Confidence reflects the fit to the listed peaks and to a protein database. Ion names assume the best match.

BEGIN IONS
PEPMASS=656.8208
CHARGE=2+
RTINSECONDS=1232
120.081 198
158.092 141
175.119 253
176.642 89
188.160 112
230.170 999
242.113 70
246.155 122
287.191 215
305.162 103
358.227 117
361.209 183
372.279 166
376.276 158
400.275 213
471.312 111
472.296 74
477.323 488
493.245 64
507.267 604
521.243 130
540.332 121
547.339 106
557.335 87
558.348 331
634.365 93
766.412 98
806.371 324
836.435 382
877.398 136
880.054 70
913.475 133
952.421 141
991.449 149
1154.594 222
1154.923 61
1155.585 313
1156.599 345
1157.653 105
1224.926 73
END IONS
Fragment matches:
y1 +R	175.12
y4 +ANF	507.27
y8	952.42
b1 +(tmt)-M	361.21
b2 +C(cam)	521.24
b5 +IGD	806.37
b6 +A	877.40
b7 +N	991.45
y1-17	158.09
y2-17	305.16
a2	493.25
immonium F	120.08
tag ion	230.17
ID: (tmt)-MC(cam)IGDANFR
Conf.: 99%
Elemental formula: C52[13C]4H90N15[15N]O16S2
Calculated monoisotopic mass: 1311.6267 Da
Precursor mass error: +0.3 ppm
Explained intensity: 43%
Bond coverage: 6 of 8
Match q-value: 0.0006
Protein: GEM interacting protein (GMIP, A0A3Q2U6L6)
Protein's organism: Gallus gallus
Stretches of unproven order: I3-D5

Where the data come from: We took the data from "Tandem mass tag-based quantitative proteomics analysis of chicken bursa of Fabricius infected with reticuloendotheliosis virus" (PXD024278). The sample was prepared from Gallus gallus. Recorded for this sample: strain: specific-pathogen-free chicken; material: bursa of Fabricius; fraction: 5. Cleavage enzyme: trypsin. The spectra come from Q Exactive Plus, and fragmentation was by HCD.